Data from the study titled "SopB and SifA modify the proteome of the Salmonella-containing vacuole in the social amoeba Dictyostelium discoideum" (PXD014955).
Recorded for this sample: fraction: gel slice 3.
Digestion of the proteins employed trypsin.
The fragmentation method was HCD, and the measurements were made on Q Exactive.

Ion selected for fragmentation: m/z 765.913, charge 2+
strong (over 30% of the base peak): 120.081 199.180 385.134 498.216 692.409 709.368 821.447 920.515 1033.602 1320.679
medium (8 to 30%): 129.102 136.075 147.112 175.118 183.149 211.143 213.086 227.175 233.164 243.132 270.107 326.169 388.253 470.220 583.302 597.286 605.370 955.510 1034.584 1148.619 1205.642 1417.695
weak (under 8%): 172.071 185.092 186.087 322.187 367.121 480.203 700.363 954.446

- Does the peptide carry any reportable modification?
  Yes. Modification(s): deamidation on N3.

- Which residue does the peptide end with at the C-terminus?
  Arginine (R)

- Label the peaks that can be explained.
  175.118	y1
322.187	y2
605.370	y5
692.409	y6
821.447	y7
920.515	y8
1033.602	y9
1148.619	y10
1205.642	y11
1320.679	y12
709.368	y13 2+
211.143	b2
326.169	b3
498.216	b5
700.363	y13-H2O 2+
480.203	b5-H2O
183.149	a2
470.220	a5
185.092	internal-PN(deam)-CO
199.180	internal-LI-CO
213.086	internal-PN(deam)
227.175	internal-LI
270.107	internal-PN(deam)G
385.134	internal-PN(deam)GD
597.286	internal-PN(deam)GDIV
120.081	immonium F

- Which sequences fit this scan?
  LPN(deam)GDIVESGLIFR (confidence 0.99)

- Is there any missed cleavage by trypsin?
  None present.

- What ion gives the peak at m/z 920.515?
  The peak at m/z 920.515 is y8: the last 8 residues (VESGLIFR), charge 1+.

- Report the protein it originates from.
  Glutamate dehydrogenase 2 (glud2, Q54VI3, Dictyostelium discoideum), residues 790 to 803.

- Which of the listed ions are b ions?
  b2, b3 and b5.